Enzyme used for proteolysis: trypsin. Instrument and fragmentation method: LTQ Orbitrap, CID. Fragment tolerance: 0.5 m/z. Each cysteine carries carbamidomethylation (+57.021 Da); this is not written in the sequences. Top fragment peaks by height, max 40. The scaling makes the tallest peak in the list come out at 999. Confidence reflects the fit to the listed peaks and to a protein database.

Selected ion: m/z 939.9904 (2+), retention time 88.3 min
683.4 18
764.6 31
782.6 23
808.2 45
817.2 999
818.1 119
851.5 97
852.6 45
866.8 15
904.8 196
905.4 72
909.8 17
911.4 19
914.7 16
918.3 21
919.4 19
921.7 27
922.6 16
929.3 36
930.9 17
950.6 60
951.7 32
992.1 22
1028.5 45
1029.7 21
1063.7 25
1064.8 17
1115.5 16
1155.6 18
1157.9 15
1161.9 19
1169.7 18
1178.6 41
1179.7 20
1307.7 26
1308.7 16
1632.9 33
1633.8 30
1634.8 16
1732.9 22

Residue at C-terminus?
Lysine, i.e. K.

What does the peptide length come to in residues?
Residue count: 16.

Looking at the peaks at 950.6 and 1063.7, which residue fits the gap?
Subtraction gives 113.1, which matches the residue mass of leucine or isoleucine (L/I) (113.1).

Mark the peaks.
[(764.6, "y6"), (851.5, "y7 +S"), (950.6, "y8 +V"), (1063.7, "y9 +I"), (1178.6, "y10 +D"), (1307.7, "y11 +E"), (1632.9, "y14 +PDL"), (817.2, "y14(2+)"), (1028.5, "b9"), (1732.9, "b15"), (683.4, "b6-H2O"), (911.4, "b8-H2O"), (852.6, "y7 M+1"), (951.7, "y8 M+1"), (1029.7, "b9 M+1"), (1064.8, "y9 M+1"), (1179.7, "y10 M+1"), (1308.7, "y11 M+1")]

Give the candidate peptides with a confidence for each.
1) FVPDLEDIVSFEELVK: high

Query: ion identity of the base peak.
Peak at m/z 817.2, assigned y14(2+): the last 14 residues (PDLEDIVSFEELVK), charge 2+.

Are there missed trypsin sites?
No, none.

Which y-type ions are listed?
y6, y7, y8, y9, y10, y11 and y14.